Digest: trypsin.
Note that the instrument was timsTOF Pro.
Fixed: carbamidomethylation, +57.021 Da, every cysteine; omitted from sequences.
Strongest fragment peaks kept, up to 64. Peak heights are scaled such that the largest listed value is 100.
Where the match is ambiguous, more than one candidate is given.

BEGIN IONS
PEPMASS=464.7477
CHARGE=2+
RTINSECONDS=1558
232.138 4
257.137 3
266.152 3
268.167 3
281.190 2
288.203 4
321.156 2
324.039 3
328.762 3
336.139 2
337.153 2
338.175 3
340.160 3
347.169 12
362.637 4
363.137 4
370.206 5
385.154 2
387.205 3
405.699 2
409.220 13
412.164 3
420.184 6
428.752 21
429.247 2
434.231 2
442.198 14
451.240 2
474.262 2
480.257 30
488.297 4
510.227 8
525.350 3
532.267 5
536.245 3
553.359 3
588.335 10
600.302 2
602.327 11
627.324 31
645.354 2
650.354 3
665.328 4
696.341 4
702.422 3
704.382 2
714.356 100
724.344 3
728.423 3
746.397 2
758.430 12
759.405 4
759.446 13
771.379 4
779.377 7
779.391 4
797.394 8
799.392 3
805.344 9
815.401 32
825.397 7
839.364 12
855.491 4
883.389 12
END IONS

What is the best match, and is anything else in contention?
LTSFAAYR (secure)

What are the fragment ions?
{"321.156": "y2-NH3", "409.220": "y3", "480.257": "y4", "627.324": "y5", "696.341": "y6-H2O", "714.356": "y6", "797.394": "y7-H2O", "815.401": "y7"}